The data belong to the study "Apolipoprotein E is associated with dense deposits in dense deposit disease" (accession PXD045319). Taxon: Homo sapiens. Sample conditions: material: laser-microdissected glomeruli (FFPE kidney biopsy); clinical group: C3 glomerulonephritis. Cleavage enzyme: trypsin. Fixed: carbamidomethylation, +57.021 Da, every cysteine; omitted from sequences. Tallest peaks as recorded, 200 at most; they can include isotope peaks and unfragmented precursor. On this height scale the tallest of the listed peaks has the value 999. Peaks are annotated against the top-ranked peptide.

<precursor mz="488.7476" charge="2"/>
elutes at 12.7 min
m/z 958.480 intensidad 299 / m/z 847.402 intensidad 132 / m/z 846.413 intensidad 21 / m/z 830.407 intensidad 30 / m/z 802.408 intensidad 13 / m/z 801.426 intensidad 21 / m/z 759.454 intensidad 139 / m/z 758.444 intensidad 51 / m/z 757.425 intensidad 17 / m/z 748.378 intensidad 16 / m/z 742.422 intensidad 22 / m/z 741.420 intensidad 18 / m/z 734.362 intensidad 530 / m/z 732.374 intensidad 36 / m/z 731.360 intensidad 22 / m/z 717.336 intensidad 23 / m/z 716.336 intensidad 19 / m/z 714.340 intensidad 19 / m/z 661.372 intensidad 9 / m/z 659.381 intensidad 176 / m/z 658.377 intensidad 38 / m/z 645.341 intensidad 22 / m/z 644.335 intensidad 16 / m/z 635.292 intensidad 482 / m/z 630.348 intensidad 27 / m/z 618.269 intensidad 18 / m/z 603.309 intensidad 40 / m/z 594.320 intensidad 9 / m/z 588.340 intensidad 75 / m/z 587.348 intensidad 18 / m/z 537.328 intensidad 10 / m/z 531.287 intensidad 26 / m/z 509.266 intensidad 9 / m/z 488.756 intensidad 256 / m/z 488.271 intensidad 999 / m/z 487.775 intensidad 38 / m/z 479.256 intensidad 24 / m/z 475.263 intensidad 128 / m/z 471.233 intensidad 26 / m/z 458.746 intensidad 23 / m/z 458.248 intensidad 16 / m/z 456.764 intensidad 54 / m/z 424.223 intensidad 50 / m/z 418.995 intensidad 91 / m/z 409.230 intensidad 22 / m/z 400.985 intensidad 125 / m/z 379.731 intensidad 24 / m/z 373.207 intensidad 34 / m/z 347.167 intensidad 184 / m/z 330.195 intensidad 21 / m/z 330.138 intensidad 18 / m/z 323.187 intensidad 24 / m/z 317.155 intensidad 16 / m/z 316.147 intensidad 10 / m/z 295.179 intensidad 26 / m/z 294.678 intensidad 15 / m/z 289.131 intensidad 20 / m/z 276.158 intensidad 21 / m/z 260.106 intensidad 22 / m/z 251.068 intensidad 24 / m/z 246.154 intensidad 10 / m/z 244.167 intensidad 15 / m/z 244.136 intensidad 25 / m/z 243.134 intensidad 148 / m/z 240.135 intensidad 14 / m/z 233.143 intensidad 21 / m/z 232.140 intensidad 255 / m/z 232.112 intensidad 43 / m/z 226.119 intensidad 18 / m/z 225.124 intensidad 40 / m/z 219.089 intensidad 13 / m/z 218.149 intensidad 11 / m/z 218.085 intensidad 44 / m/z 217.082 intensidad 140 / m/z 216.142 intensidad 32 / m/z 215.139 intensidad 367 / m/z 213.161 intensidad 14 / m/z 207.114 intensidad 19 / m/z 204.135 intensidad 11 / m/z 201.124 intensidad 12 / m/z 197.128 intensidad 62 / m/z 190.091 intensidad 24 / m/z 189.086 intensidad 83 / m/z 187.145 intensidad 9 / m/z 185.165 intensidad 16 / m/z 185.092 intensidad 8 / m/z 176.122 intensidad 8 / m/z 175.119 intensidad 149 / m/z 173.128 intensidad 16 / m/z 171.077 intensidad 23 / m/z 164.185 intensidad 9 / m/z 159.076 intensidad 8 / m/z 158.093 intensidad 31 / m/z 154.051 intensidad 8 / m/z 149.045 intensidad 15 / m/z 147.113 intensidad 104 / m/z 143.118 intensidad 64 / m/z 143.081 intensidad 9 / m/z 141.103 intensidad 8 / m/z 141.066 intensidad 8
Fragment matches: y1 +R = 175.119; y2 +G = 232.140; y3 +D = 347.167; y4 +K = 475.263; y5 +C = 635.292; y6 +V = 734.362; y7(2+) +I = 424.223; b2 +EI = 243.134; y1-NH3 = 158.093; y3-NH3 = 330.138; y5-NH3 = 618.269; y6-NH3 = 717.336; b2-H2O = 225.124; a2 = 215.139; int(IV-CO) = 185.165; int(IV) = 213.161; int(VC-CO) = 232.112; int(VC) = 260.106; int(CK) = 289.131; y1+i = 176.122; a2+i = 216.142; y2+i = 233.143; b2+i = 244.136
Hits:
  EIVCKDGR, 99%
Precursor error: -0.1 ppm; Intensity explained: 40%; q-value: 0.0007; Protein: Complement factor H-related protein 5 (CFHR5, Q9BXR6); Taxon: Homo sapiens; Measured neutral mass: 975.481 Da